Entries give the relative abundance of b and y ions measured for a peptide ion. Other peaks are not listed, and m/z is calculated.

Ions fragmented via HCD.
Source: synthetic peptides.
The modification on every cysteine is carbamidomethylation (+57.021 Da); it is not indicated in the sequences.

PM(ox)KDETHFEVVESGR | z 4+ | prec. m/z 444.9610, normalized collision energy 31
160.090=0.02 (y3(2+))
175.119=0.14 (y1)
232.140=0.14 (y2)
245.095=0.11 (b2)
319.172=0.69 (y3)
377.831=0.16 (b9(3+))
428.187=0.19 (b7(2+))
448.215=0.97 (y4)
488.217=0.07 (b4)
501.721=0.25 (b8(2+))
530.265=0.01 (y9(2+))
547.283=0.22 (y5)
566.242=1.00 (b9(2+))
615.777=0.47 (b10(2+))
646.352=0.04 (y6)
665.311=0.04 (b11(2+))
855.367=0.02 (b7)

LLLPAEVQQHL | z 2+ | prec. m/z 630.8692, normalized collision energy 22
132.102=0.01 (y1)
227.175=0.57 (b2)
269.161=0.01 (y2)
340.259=0.33 (b3)
397.219=0.01 (y3)
412.717=0.01 (y7(2+))
437.312=0.01 (b4)
461.243=1.00 (y8(2+))
508.349=0.01 (b5)
517.785=0.64 (y9(2+))
525.278=0.02 (y4)
565.322=0.02 (b10(2+))
574.327=0.01 (y10(2+))
624.346=0.03 (y5)
637.392=0.01 (b6)
736.460=0.01 (b7)
753.389=0.03 (y6)
824.426=0.03 (y7)
864.519=0.01 (b8)
921.479=0.92 (y8)
1034.563=0.12 (y9)
1147.647=0.01 (y10)

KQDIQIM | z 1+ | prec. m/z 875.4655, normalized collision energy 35
150.058=0.20 (y1)
257.161=0.49 (b2)
263.142=0.08 (y2)
372.188=1.00 (b3)
391.201=0.06 (y3)
485.272=0.67 (b4)
613.330=0.45 (b5)
726.414=0.37 (b6)

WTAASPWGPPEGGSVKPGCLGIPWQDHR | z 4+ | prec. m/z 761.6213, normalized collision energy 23
175.119=0.05 (y1)
288.134=0.16 (b2)
312.178=0.19 (y2)
359.171=0.07 (b3)
371.175=0.03 (y5(2+))
419.701=0.63 (y6(2+))
427.205=0.02 (y3)
430.208=0.10 (b4)
517.241=0.15 (b5)
555.263=0.06 (y4)
614.293=0.03 (b6)
621.981=0.02 (y17(3+))
697.346=0.03 (y19(3+))
718.349=0.08 (y12(2+))
729.697=0.55 (y20(3+))
741.343=0.05 (y5)
748.704=0.20 (y21(3+))
800.373=0.07 (b7)
810.731=0.05 (y22(3+))
831.930=0.04 (y14(2+))
838.395=0.70 (y6)
843.081=1.00 (y23(3+))
857.394=0.14 (b8)
872.092=0.32 (y24(3+))
875.446=0.03 (y15(2+))
895.771=0.06 (y25(3+))
903.957=0.03 (y16(2+))
919.450=0.11 (y26(3+))
932.468=0.12 (y17(2+))
951.480=0.02 (y7)
953.133=0.02 (y27(3+))
954.447=0.01 (b9)
961.946=0.02 (b19(2+))
996.989=0.05 (y18(2+))
1008.501=0.05 (y8)
1045.516=0.29 (y19(2+))
1046.999=0.15 (b21(2+))
1051.500=0.02 (b10)
1094.042=0.19 (y20(2+))
1103.541=0.04 (b22(2+))
1122.553=0.14 (y21(2+))
1215.592=0.02 (y22(2+))
1264.119=0.01 (y23(2+))
1435.690=0.02 (y12)
1480.686=0.03 (b15)

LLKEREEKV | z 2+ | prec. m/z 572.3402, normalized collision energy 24
227.175=0.08 (b2)
246.181=0.07 (y2)
375.224=0.08 (y3)
459.256=0.33 (y7(2+))
513.801=1.00 (b8(2+))
515.798=0.08 (y8(2+))
769.457=0.10 (b6)
789.410=0.10 (y6)
898.499=0.15 (b7)
917.505=0.14 (y7)

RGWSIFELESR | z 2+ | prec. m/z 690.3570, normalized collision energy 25
175.119=0.10 (y1)
214.130=0.01 (b2)
262.151=1.00 (y2)
391.194=0.04 (y3)
487.241=0.03 (b4)
504.278=0.21 (y4)
583.796=0.01 (y9(2+))
600.325=0.03 (b5)
633.320=0.01 (y5)
747.394=0.03 (b6)
780.389=0.02 (y6)
876.436=0.20 (b7)
989.520=0.04 (b8)
1118.563=0.56 (b9)
1166.584=0.06 (y9)
1205.595=0.06 (b10)
1223.605=0.11 (y10)

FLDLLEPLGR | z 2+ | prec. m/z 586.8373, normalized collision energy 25
175.119=0.01 (y1)
232.140=0.04 (y2)
261.160=0.44 (b2)
286.164=0.01 (y5(2+))
342.706=0.01 (y6(2+))
345.224=0.01 (y3)
376.187=0.70 (b3)
399.248=0.01 (y7(2+))
442.277=0.66 (y4)
456.761=0.01 (y8(2+))
489.271=0.30 (b4)
513.303=0.02 (y9(2+))
571.320=0.83 (y5)
602.355=0.14 (b5)
684.404=0.73 (y6)
731.397=0.09 (b6)
797.488=0.25 (y7)
828.450=0.01 (b7)
912.515=1.00 (y8)
941.534=0.01 (b8)
998.556=0.01 (b9)
1025.599=0.05 (y9)

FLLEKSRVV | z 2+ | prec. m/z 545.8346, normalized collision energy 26
118.086=0.05 (y1)
217.155=0.04 (y2)
261.160=0.73 (b2)
374.244=0.18 (b3)
415.758=1.00 (y7(2+))
437.761=0.15 (b7(2+))
460.288=0.30 (y4)
472.300=0.46 (y8(2+))
487.295=0.22 (b8(2+))
503.286=0.12 (b4)
588.383=0.46 (y5)
717.425=0.67 (y6)
718.413=0.19 (b6)
830.509=0.95 (y7)
943.594=0.05 (y8)

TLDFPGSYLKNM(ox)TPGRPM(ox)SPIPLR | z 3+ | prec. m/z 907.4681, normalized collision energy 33
175.119=0.19 (y1)
215.139=0.34 (b2)
330.166=1.00 (b3)
385.256=0.05 (y3)
477.234=0.06 (b4)
618.848=0.10 (y11(2+))
742.889=0.04 (y13(2+))
799.911=0.12 (y14(2+))
863.958=0.12 (y15(2+))
920.500=0.08 (y16(2+))
1074.059=0.09 (y19(2+))
1122.583=0.40 (b10)
1122.585=0.40 (y20(2+))
1253.633=0.07 (y22(2+))

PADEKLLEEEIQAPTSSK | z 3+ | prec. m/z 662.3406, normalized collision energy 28
147.113=0.07 (y1)
169.097=0.21 (b2)
234.145=0.07 (y2)
260.142=0.07 (y5(2+))
284.124=0.10 (b3)
321.177=0.11 (y3)
327.676=0.02 (b6(2+))
359.690=0.08 (y7(2+))
384.219=0.09 (b7(2+))
413.167=0.08 (b4)
416.232=0.13 (y8(2+))
422.225=0.06 (y4)
448.740=0.11 (b8(2+))
513.261=0.29 (b9(2+))
519.277=0.87 (y5)
541.262=0.10 (b5)
545.275=0.03 (y10(2+))
577.782=0.94 (b10(2+))
590.314=0.94 (y6)
609.796=0.02 (y11(2+))
634.324=0.36 (b11(2+))
654.346=0.17 (b6)
666.338=0.02 (y12(2+))
698.354=0.29 (b12(2+))
718.373=1.00 (y7)
733.872=0.09 (b13(2+))
767.430=0.14 (b7)
786.928=0.04 (y14(2+))
831.457=0.35 (y8)
851.449=0.06 (y15(2+))
896.472=0.13 (b8)
908.962=0.24 (y16(2+))
944.481=0.29 (y17(2+))
960.500=0.16 (y9)
1025.515=0.10 (b9)
1089.542=0.12 (y10)
1154.558=0.34 (b10)
1218.585=0.08 (y11)
1267.642=0.10 (b11)
1331.669=0.04 (y12)

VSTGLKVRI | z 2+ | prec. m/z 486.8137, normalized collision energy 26
132.102=0.01 (y1)
187.108=0.14 (b2)
258.187=0.01 (y4(2+))
288.203=0.04 (y2)
314.729=0.01 (y5(2+))
343.240=0.09 (y6(2+))
345.177=0.03 (b4)
387.271=0.11 (y3)
393.763=0.72 (y7(2+))
421.266=0.13 (b8(2+))
437.279=1.00 (y8(2+))
458.261=0.03 (b5)
515.366=0.20 (y4)
586.356=0.01 (b6)
628.450=0.07 (y5)
685.472=0.19 (y6)
786.520=0.23 (y7)
873.552=0.11 (y8)

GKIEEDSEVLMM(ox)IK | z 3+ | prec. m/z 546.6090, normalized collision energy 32
147.113=0.25 (y1)
186.124=0.12 (b2)
260.197=0.15 (y2)
299.208=0.03 (b3)
326.182=0.10 (y5(2+))
407.232=0.26 (y3)
428.250=0.09 (b4)
538.273=1.00 (y4)
557.293=0.07 (b5)
651.357=0.99 (y5)
672.320=0.18 (b6)
750.425=0.33 (y6)
759.352=0.17 (b7)
888.395=0.54 (b8)
987.463=0.20 (b9)